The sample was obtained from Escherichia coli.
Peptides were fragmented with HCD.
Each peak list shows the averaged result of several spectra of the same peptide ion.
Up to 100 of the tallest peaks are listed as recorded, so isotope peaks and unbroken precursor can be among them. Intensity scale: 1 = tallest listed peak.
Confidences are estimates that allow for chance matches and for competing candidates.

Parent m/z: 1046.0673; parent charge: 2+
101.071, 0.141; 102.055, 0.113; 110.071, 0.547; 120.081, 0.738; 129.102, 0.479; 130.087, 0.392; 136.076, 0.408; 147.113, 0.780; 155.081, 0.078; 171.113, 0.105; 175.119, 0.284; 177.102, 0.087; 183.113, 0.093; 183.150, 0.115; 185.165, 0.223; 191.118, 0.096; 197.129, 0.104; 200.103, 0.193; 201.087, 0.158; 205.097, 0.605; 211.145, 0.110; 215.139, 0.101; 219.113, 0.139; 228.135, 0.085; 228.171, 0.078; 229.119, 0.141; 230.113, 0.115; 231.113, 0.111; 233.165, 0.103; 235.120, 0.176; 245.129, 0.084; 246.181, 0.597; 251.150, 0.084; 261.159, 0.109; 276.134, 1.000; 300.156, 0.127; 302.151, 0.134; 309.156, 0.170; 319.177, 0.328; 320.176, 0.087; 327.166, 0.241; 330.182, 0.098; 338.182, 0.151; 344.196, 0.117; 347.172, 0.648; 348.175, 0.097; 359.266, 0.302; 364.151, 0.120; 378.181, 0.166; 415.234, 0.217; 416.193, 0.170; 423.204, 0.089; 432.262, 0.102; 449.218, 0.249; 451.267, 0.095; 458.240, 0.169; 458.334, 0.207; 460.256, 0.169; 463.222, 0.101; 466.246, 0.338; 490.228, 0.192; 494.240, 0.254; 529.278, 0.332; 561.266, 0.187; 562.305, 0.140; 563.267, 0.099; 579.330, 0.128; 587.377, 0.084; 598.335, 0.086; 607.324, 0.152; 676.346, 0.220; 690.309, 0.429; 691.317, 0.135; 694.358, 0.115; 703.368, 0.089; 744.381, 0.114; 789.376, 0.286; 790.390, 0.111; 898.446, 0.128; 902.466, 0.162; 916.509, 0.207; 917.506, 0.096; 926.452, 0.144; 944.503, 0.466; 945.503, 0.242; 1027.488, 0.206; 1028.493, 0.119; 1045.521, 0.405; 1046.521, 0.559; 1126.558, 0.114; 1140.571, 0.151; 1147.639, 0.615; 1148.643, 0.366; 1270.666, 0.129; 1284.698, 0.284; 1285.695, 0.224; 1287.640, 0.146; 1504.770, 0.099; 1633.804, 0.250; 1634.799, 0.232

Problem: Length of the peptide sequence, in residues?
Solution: Its length is 19 residues.

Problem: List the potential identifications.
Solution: FGAAFLSLHPTQYAEVLVK
Estimated probability: 0.99

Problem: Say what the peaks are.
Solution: 147.113 y1; 246.181 y2; 359.266 y3; 458.334 y4; 587.377 y5; 1147.639 y10; 1284.698 y11; 205.097 b2; 276.134 b3; 347.172 b4; 494.240 b5; 607.324 b6; 694.358 b7; 944.503 b9; 1270.666 b12; 1504.770 b14; 1633.804 b15; 129.102 y1-18; 130.087 y1-17; 228.171 y2-18; 676.346 b7-18; 177.102 a2; 319.177 a4; 466.246 a5; 579.330 a6; 916.509 a9; 191.118 int AF-28; 200.103 int GAA; 201.087 int AE; 219.113 int AF; 229.119 int EV; 230.113 int TQ; 233.165 int FL-28; 235.120 int HP; 251.150 int LH; 261.159 int FL; 300.156 int AEV; 309.156 int PTQ-18; 320.176 int SLH-18; 327.166 int PTQ; 338.182 int SLH; 364.151 int YAE; 451.267 int LSLH; 463.222 int YAEV; 490.228 int PTQY; 561.266 int PTQYA; 690.309 int PTQYAE; 101.071 imm(Q); 102.055 imm(E); 110.071 imm(H); 120.081 imm(F); 136.076 imm(Y); 348.175 b4 13C; 691.317 int PTQYAE 13C; 917.506 a9 13C; 945.503 b9 13C; 1148.643 y10 13C; 1285.695 y11 13C; 1634.799 b15 13C